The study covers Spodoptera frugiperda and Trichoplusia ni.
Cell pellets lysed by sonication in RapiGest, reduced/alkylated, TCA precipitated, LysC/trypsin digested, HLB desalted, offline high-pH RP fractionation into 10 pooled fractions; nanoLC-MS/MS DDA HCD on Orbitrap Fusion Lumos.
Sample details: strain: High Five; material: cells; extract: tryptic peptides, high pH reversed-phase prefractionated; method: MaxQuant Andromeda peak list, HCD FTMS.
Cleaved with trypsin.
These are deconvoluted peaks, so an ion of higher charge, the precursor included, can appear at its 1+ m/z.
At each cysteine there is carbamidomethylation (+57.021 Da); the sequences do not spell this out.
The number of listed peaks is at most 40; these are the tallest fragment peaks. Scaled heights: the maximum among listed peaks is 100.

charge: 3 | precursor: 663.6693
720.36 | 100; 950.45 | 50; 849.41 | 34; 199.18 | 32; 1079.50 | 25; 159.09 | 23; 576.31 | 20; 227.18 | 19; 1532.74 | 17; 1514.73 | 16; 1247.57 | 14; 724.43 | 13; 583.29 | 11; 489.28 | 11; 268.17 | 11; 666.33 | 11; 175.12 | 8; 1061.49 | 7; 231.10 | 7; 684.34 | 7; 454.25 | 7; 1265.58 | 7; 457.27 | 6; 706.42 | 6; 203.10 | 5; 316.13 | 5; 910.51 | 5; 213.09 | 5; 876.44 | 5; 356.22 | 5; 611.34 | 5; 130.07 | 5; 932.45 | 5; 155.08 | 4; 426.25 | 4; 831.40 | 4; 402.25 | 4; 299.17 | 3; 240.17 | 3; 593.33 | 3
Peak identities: 175.12 [y1]; 402.25 [y3]; 489.28 [y4]; 576.31 [y5]; 720.36 [y7]; 849.41 [y8]; 950.45 [y9]; 1079.50 [y10]; 1265.58 [y11]; 1532.74 [y14]; 227.18 [b2]; 356.22 [b3]; 457.27 [b4]; 611.34 [b6]; 724.43 [b7]; 910.51 [b8]; 831.40 [y8-H2O]; 932.45 [y9-H2O]; 1061.49 [y10-H2O]; 1247.57 [y11-H2O]; 1514.73 [y14-H2O]; 593.33 [b6-H2O]; 706.42 [b7-H2O]; 199.18 [a2]; 155.08 [internal-PG]; 203.10 [internal-ET-CO]; 213.09 [internal-ET-H2O]; 231.10 [internal-ET]; 268.17 [internal-PGL]; 316.13 [internal-WE]; 454.25 [internal-PGLW]; 583.29 [internal-PGLWE]; 684.34 [internal-PGLWET]; 159.09 [imm. W]
Best candidate: IIETPGLWETEGSSSNIR 99%
Mods: none | Molecular formula: C86H137N23O31 | Calculated mass: 1987.9851 Da | Mass error: +0.5 ppm | Matched intensity: 94% | Cleavages seen: 13 of 17 | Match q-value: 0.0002 | Protein match: Ras-related protein Rab-18A (LOC113496589, A0A7E5VTR7) | Position in protein: 170-187 | Protein's organism: Trichoplusia ni | Precursor neutral mass: 1987.986 Da | Order taken from the database: P5-G6, G12-S13, N16-I17